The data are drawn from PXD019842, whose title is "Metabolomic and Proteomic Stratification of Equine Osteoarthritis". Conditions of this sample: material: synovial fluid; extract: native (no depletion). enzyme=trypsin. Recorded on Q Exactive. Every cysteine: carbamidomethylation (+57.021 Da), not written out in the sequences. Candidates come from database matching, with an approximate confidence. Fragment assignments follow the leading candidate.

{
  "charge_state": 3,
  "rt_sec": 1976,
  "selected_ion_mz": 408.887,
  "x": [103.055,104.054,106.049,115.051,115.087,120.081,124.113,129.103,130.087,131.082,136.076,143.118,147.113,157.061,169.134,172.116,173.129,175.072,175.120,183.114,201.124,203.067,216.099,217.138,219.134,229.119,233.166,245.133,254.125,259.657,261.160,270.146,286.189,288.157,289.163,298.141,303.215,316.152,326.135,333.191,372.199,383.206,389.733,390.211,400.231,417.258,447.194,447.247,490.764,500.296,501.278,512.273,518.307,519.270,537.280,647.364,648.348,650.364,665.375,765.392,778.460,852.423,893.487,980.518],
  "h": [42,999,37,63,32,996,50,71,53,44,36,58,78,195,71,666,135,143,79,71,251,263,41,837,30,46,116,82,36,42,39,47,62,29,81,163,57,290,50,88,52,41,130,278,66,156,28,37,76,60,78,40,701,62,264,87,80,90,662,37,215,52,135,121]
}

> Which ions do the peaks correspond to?
y1 = 147.113, y2 = 303.215, y3 = 417.258, y4 = 518.307, y4 2+ = 259.657, y5 = 665.375, y5 2+ = 333.191, y6 = 778.460, y6 2+ = 389.733, y7 = 893.487, y7 2+ = 447.247, y8 = 980.518, y8 2+ = 490.764, b2 = 245.133, b4 = 447.194, y1-H2O = 129.103, y1-NH3 = 130.087, y2-NH3 = 286.189, y3-NH3 = 400.231, y4-H2O = 500.296, y4-NH3 = 501.278, y5-H2O = 647.364, y5-NH3 = 648.348, a2 = 217.138, int. LS-CO = 173.129, int. SD-CO = 175.072, int. LS-H2O = 183.114, int. LS = 201.124, int. SD = 203.067, int. TN = 216.099, int. DL = 229.119, int. LF-CO = 233.166, int. LF = 261.160, int. LSD-H2O = 298.141, int. LSD = 316.152, int. TNR = 372.199, int. FTNR = 519.270, M immonium = 104.054, F immonium = 120.081

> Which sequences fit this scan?
1. MLSDLFTNRK [confident]

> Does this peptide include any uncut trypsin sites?
Number missed: 1, directly after R9.

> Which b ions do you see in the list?
b2 and b4.

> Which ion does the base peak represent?
The signal at m/z 104.054 is annotated M immonium: the immonium ion of methionine.